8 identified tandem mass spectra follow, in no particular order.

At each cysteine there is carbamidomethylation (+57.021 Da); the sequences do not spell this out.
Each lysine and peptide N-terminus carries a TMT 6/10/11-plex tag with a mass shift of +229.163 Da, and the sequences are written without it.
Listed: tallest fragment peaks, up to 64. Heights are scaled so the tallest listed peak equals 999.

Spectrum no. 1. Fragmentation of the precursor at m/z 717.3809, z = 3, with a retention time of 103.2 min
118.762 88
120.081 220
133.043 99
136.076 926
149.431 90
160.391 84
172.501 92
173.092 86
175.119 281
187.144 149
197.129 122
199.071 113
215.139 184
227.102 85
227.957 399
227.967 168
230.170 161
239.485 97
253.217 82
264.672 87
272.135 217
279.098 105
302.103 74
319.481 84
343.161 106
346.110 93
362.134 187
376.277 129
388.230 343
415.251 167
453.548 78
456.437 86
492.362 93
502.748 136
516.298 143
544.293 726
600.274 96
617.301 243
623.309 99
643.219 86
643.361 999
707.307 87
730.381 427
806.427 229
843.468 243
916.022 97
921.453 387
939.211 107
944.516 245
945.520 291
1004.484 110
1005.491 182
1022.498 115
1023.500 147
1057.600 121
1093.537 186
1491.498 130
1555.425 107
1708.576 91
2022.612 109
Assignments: y1 = 175.119 | y3 = 388.230 | y5 = 617.301 | y6 = 730.381 | y7 = 843.468 | y8 = 944.516 | y9 = 1057.600 | b2 = 415.251 | b3 = 544.293 | b4 = 643.361 | b5 = 806.427 | b6 = 921.453 | b7 = 1022.498 | b8 = 1093.537 | y2-NH3 = 272.135 | y5-NH3 = 600.274 | b7-H2O = 1004.484 | a3 = 516.298 | int. TA = 173.092 | int. LT-CO = 187.144 | int. LT-H2O = 197.129 | int. LT = 215.139 | int. YD = 279.098 | int. NEV = 343.161 | imm. Y = 136.076 | tag ion = 230.170 | y8+i = 945.520 | b7+i = 1023.500
Likeliest peptide: ANEVYDTALTLLNDVNR
Posterior probability: 99%
Also possible: none close

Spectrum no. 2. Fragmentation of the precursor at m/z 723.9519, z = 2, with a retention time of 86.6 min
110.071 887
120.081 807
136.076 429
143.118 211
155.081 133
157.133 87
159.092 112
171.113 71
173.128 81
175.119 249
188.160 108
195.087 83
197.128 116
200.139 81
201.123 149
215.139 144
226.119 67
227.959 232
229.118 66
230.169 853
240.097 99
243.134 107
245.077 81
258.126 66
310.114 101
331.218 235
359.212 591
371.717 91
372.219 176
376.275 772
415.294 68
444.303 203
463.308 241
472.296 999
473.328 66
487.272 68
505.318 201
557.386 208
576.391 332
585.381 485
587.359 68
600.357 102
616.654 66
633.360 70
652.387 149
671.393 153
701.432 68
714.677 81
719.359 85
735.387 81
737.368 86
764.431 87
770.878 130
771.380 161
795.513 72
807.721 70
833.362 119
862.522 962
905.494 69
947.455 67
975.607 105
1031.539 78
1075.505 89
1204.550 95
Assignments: y1 = 376.275 | y2 = 505.318 | y3 = 652.387 | y5 = 862.522 | y6 = 975.607 | b1 = 359.212 | b2 = 472.296 | b3 = 585.381 | b5 = 795.513 | a1 = 331.218 | a2 = 444.303 | a3 = 557.386 | imm. F = 120.081 | tag ion = 230.169
Likeliest peptide: ELIPLFEK
Posterior probability: 99%
Also possible: none close

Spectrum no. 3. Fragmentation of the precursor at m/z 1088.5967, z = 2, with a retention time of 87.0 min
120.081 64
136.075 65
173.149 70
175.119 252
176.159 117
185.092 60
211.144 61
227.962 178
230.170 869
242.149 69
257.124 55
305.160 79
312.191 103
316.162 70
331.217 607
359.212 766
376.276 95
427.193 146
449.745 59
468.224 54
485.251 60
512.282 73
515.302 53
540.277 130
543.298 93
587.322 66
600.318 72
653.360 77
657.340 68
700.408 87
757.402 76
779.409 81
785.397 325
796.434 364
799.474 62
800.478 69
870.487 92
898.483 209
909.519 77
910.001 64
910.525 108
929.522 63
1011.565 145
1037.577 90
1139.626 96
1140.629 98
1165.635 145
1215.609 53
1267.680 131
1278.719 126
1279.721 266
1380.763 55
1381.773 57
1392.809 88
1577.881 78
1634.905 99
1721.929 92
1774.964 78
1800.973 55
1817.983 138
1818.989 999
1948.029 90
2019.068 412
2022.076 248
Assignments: y1 = 175.119 | y3 = 485.251 | y6 = 796.434 | y7 = 909.519 | y8 = 1037.577 | y9 = 1165.635 | y10 = 1278.719 | y16 = 1817.983 | b1 = 359.212 | b3 = 543.298 | b4 = 600.318 | b5 = 657.340 | b6 = 785.397 | b7 = 898.483 | b8 = 1011.565 | b9 = 1139.626 | b10 = 1267.680 | b11 = 1380.763 | y2-NH3 = 305.160 | y3-NH3 = 468.224 | y6-NH3 = 779.409 | y16-NH3 = 1800.973 | a1 = 331.217 | a3 = 515.302 | a6 = 757.402 | a7 = 870.487 | int. PS = 185.092 | int. IP = 211.144 | int. QI = 242.149 | int. QQ = 257.124 | int. PLT = 312.191 | int. PSGGQ = 427.193 | int. PSGGQI = 540.277 | imm. F = 120.081 | imm. Y = 136.075 | tag ion = 230.170 | b9+i = 1140.629 | b11+i = 1381.773
Likeliest peptide: EPSGGQILQQIPLTYFR
Posterior probability: 99%
Also possible: none close

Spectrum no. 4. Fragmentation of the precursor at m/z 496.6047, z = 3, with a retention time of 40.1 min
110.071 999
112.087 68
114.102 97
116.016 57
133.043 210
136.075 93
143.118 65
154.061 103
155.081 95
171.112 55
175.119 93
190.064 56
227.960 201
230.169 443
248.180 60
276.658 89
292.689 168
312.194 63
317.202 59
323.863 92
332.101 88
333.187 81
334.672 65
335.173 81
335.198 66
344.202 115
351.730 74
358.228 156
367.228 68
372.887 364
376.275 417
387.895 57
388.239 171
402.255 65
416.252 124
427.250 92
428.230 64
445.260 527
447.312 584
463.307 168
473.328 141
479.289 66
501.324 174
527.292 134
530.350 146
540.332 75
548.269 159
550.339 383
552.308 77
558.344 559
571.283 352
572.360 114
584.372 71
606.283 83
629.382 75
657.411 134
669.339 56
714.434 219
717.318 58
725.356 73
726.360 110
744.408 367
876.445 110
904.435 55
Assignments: y1 = 376.275 | y2 = 447.312 | y3 = 584.372 | y3^2 = 292.689 | b1 = 317.202 | b2 = 388.239 | b3 = 501.324 | b4 = 572.360 | b5 = 629.382 | b6 = 744.408 | b7 = 904.435 | a3 = 473.328 | a7 = 876.445 | imm. H = 110.071 | imm. C(cam) = 133.043 | tag ion = 230.169
Likeliest peptide: SALAGDCHAK
Posterior probability: 99%
Also possible: none close

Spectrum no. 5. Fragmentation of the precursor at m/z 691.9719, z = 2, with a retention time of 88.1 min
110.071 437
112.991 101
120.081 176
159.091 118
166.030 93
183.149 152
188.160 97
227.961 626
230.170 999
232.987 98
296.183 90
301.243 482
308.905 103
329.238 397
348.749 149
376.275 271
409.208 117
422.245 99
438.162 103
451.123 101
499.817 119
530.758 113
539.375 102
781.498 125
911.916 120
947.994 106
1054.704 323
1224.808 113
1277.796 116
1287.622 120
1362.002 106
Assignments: y1 = 376.275 | y7 = 1054.704 | b1 = 329.238 | b3 = 539.375 | b5 = 781.498 | a1 = 301.243 | tag ion = 230.170
Likeliest peptide: VPIIELIK
Posterior probability: 95%
Also possible: none close

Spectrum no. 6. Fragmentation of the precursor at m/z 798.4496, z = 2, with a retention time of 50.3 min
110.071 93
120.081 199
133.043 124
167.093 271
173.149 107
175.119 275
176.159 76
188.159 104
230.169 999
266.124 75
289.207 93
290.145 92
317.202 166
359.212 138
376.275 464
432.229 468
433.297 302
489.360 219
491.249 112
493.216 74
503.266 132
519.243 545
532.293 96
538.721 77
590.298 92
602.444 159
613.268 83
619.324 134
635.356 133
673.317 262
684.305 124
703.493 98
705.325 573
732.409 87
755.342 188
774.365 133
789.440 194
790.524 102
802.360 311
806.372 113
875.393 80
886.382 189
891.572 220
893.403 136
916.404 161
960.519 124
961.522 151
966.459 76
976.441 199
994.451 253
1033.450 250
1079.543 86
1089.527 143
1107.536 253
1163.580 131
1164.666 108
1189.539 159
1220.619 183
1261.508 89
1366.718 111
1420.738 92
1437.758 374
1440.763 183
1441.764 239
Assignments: y1 = 376.275 | y2 = 489.360 | y3 = 602.444 | y4 = 703.493 | y5 = 790.524 | y6 = 891.572 | y9 = 1164.666 | b1 = 317.202 | b2 = 432.229 | b3 = 503.266 | b4 = 590.298 | b5 = 705.325 | b6 = 806.372 | b7 = 893.403 | b8 = 994.451 | b9 = 1107.536 | b10 = 1220.619 | b7-H2O = 875.393 | b8-H2O = 976.441 | b9-H2O = 1089.527 | a1 = 289.207 | a8 = 966.459 | a9 = 1079.543 | parent-H2O^2 = 789.440 | tag ion = 230.169
Likeliest peptide: SDASDTSTLIK
Posterior probability: 99%
Also possible: none close

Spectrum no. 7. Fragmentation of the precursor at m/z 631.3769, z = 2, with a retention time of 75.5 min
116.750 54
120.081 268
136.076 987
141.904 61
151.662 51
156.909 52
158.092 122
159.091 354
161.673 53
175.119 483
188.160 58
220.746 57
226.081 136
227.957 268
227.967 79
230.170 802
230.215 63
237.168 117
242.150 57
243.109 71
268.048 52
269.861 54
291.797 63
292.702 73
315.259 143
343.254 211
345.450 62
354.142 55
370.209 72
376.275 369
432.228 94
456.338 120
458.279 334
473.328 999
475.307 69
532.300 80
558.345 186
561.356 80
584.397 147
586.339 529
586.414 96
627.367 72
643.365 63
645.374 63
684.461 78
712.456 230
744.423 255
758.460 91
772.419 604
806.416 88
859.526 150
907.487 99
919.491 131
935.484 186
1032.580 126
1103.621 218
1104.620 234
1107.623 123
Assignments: y1 = 175.119 | y6 = 806.416 | y7 = 919.491 | b1 = 343.254 | b2 = 456.338 | b3 = 584.397 | b4 = 712.456 | b5 = 859.526 | y1-NH3 = 158.092 | a1 = 315.259 | a4 = 684.461 | imm. F = 120.081 | tag ion = 230.170
Likeliest peptide: LLQQFVER
Posterior probability: 98%
Also possible: none close

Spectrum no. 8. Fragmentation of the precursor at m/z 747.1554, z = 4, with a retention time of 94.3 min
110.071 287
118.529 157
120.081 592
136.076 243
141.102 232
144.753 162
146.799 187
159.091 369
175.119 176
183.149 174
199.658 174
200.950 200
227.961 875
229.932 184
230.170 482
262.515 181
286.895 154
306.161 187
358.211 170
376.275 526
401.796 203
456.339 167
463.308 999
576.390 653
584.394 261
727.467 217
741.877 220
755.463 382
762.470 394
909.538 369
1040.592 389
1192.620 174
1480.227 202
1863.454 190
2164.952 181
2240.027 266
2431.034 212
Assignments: y1 = 376.275 | y2 = 463.308 | y3 = 576.390 | y4 = 762.470 | y5 = 909.538 | b2 = 456.339 | b3 = 584.394 | b5 = 755.463 | b8 = 1040.592 | a5 = 727.467 | int. PLF = 358.211 | imm. F = 120.081 | imm. W = 159.091 | tag ion = 230.170
Likeliest peptide: ILQGNLGDENTDPAAQPLFWISK
Posterior probability: 90%
Also possible: none close

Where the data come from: Sample source (organism): Drosophila melanogaster. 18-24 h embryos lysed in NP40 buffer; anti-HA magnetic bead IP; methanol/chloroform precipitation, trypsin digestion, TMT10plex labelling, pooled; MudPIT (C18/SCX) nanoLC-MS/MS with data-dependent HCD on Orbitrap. Sample details: material: embryos; time: 18-24 h after egg laying; extract: anti-HA immunoprecipitation; mixed conditions: BRWD3-HA IP and Oregon-R control IP, 3 replicates each. The proteins had been digested by trypsin. Fragmentation: HCD; instrument: Orbitrap Fusion.